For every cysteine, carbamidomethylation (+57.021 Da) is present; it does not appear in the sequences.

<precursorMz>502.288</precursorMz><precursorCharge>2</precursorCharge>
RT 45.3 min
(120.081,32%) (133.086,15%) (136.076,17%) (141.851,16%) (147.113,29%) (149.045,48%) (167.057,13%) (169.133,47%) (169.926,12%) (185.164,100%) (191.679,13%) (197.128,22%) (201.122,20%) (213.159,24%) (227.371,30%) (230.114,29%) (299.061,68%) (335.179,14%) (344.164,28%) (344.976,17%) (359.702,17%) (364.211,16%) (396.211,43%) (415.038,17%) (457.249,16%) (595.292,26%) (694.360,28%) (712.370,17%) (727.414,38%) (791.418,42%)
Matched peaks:
y_1: 147.113
a_2: 185.164
b_2: 213.159
y_3: 335.179
PVM(ox) internal: 344.164
y_7-64(2+): 364.211
y_7(2+): 396.211
IPVM(ox) internal: 457.249
y_5: 595.292
y_6: 694.360
y_7-64: 727.414
y_7: 791.418
Proposed peptide: VIPVM(ox)LMGK (70%); alternatively VIPVMLM(ox)GK (25%)
Positional isomers that this scan does not fully resolve.
Protein's organism: Homo sapiens

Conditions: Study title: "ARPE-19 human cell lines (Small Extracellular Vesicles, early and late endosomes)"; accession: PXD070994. Source organism: Homo sapiens. Conditions of this sample: strain: ARPE-19; material: late endosomes; genotype: wild type. Digested with trypsin. What were the spectra measured on? Q Exactive HF.